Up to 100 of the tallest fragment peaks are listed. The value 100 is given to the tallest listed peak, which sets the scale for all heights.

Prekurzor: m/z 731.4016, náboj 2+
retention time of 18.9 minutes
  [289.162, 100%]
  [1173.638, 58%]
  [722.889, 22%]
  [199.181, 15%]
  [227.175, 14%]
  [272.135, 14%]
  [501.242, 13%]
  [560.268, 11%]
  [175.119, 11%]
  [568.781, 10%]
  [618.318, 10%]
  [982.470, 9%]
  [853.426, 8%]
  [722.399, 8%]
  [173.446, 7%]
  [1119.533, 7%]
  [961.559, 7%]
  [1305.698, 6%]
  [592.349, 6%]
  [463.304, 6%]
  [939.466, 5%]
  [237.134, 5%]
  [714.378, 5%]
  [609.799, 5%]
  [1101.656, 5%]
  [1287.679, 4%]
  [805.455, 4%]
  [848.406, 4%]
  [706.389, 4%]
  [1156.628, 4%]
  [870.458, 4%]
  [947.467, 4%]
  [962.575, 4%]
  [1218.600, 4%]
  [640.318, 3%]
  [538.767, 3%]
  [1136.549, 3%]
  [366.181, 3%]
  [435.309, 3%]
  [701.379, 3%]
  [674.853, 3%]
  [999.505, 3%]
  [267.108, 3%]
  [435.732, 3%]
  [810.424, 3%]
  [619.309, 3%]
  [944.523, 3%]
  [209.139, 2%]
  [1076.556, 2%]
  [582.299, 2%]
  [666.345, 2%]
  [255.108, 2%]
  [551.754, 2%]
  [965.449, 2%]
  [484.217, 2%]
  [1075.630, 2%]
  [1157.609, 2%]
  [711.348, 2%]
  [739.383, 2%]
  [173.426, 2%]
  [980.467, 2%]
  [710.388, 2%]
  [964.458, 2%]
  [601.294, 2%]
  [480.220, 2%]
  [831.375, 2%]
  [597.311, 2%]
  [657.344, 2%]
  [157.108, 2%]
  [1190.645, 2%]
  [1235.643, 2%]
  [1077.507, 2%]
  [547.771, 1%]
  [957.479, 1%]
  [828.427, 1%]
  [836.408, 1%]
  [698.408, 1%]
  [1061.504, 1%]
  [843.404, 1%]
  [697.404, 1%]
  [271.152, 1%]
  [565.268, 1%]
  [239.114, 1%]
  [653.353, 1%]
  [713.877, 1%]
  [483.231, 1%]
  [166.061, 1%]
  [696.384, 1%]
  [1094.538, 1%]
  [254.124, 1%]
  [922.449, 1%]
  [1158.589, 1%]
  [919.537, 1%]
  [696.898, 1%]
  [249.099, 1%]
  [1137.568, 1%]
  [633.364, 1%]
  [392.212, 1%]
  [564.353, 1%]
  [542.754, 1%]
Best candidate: LIVHENVRPDNR
Confidence in the match: 0.99
Other candidates: none close
Calculated monoisotopic mass: 1460.7848 Da | Mass error: +2.6 ppm | Backbone bonds with an ion: 10 of 11 | Protein's organism: Clostridioides difficile | Residues the ladder does not order: P9-D10
Fragment annotation: 157.108 (y1-H2O) | 175.119 (y1) | 199.181 (a2) | 209.139 (internal VH-CO) | 227.175 (b2) | 237.134 (internal VH) | 239.114 (internal HE-CO) | 249.099 (internal HE-H2O) | 267.108 (internal HE) | 271.152 (y2-H2O) | 272.135 (y2-NH3) | 289.162 (y2) | 366.181 (internal VHE) | 435.309 (a4) | 435.732 (y7²⁺) | 463.304 (b4) | 480.220 (internal VHEN) | 483.231 (y4-H2O) | 484.217 (y4-NH3) | 501.242 (y4) | 560.268 (y9-NH3²⁺) | 564.353 (a5) | 568.781 (y9²⁺) | 592.349 (b5) | 609.799 (y10-NH3²⁺) | 618.318 (y10²⁺) | 640.318 (y5-NH3) | 657.344 (y5) | 666.345 (y11-NH3²⁺) | 674.853 (y11²⁺) | 706.389 (b6) | 722.399 (precursor-H2O²⁺) | 722.889 (precursor-NH3²⁺) | 739.383 (y6-NH3) | 805.455 (b7) | 853.426 (y7-NH3) | 870.458 (y7) | 944.523 (b8-NH3) | 961.559 (b8) | 982.470 (y8-NH3) | 999.505 (y8) | 1119.533 (y9-NH3) | 1136.549 (y9) | 1173.638 (b10) | 1218.600 (y10-NH3) | 1287.679 (b11)

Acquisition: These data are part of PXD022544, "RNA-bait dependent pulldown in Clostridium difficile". Derived from Clostridioides difficile 630. Sample conditions: strain: 630; material: cell lysate; extract: RNA-bait pull-down eluate (streptavidin beads). Digestion was done with trypsin. Instrument: Orbitrap Fusion, HCD.